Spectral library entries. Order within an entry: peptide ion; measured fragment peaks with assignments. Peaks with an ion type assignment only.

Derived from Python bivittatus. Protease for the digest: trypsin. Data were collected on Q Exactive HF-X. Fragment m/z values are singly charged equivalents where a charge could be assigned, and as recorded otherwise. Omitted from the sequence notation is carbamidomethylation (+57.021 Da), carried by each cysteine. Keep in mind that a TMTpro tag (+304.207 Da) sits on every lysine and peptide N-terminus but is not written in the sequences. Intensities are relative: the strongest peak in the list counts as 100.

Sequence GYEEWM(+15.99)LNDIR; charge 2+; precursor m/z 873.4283
1. (159.092 5) [imm. W]
2. (175.119 21) [y1]
3. (271.178 6) [y2-NH3]
4. (288.203 100) [y2]
5. (305.214 6) [cleaved tag]
6. (362.236 6) [b1]
7. (525.299 5) [b2]
8. (654.342 10) [b3]
9. (783.385 21) [b4]
10. (899.474 9) [y7-CH4SO]
11. (941.469 13) [a5]
12. (969.464 13) [b5]
13. (1028.516 7) [y8-CH4SO]
14. (1052.500 7) [b6-CH4SO]
15. (1116.498 5) [b6]
16. (1394.654 18) [b9-CH4SO]
17. (1745.847 26) [parent]
How sure: very high

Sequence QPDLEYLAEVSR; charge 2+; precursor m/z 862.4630
1. (136.076 18) [imm. Y]
2. (175.119 29) [y1]
3. (305.214 31) [cleaved tag]
4. (361.219 18) [y3]
5. (405.278 28) [a1]
6. (433.273 100) [b1]
7. (455.212 7) [int. PDLE]
8. (561.300 7) [y5]
9. (645.353 18) [b3]
10. (674.384 8) [y6]
11. (837.447 9) [y7]
12. (887.480 32) [b5]
13. (1050.543 20) [b6]
14. (1079.573 81) [y9]
How sure: very high

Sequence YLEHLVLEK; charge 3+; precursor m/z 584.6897
1. (110.072 84) [imm. H]
2. (136.076 2) [imm. Y]
3. (185.165 4) [int. LV-CO]
4. (213.160 2) [int. LV]
5. (223.155 3) [int. HL-CO]
6. (251.150 3) [int. HL]
7. (267.108 3) [int. EH]
8. (305.214 6) [cleaved tag]
9. (380.192 2) [int. LEH]
10. (451.320 22) [y1]
11. (468.277 10) [b1]
12. (562.352 4) [y2-H2O]
13. (580.361 34) [y2]
14. (682.409 5) [a3]
15. (693.446 27) [y3]
16. (710.404 85) [b3]
17. (792.515 19) [y4]
18. (819.468 9) [a4]
19. (829.452 3) [b4-H2O]
20. (847.462 100) [b4]
21. (905.598 4) [y5]
22. (932.551 4) [a5]
23. (960.546 20) [b5]
24. (1031.621 2) [a6]
25. (1059.615 5) [b6]
How sure: very high

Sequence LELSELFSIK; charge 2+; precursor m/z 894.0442
1. (120.081 37) [imm. F]
2. (305.214 33) [cleaved tag]
3. (418.299 41) [b1]
4. (451.320 100) [y1]
5. (547.342 53) [b2]
6. (564.404 26) [y2]
7. (651.436 34) [y3]
8. (660.426 35) [b3]
9. (747.458 15) [b4]
10. (798.506 24) [y4]
11. (876.502 16) [b5]
12. (911.588 21) [y5]
13. (989.584 17) [b6]
14. (1127.664 25) [y7]
15. (1136.651 24) [b7]
16. (1205.673 16) [b8-H2O]
17. (1318.760 20) [b9-H2O]
How sure: very high

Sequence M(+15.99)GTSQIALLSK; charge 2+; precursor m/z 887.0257
1. (305.215 34) [cleaved tag]
2. (451.320 61) [y1]
3. (452.250 12) [b1]
4. (538.353 55) [y2]
5. (651.437 37) [y3]
6. (761.412 22) [b5-CH4SO]
7. (764.521 23) [y4]
8. (825.410 18) [b5]
9. (835.559 38) [y5]
10. (874.497 30) [b6-CH4SO]
11. (938.495 19) [b6]
12. (945.534 28) [b7-CH4SO]
13. (948.643 17) [y6]
14. (1009.533 20) [b7]
15. (1058.616 30) [b8-CH4SO]
16. (1122.617 18) [b8]
17. (1163.735 12) [y8]
18. (1171.703 21) [b9-CH4SO]
19. (1235.703 10) [b9]
20. (1773.046 100) [parent]
How sure: very high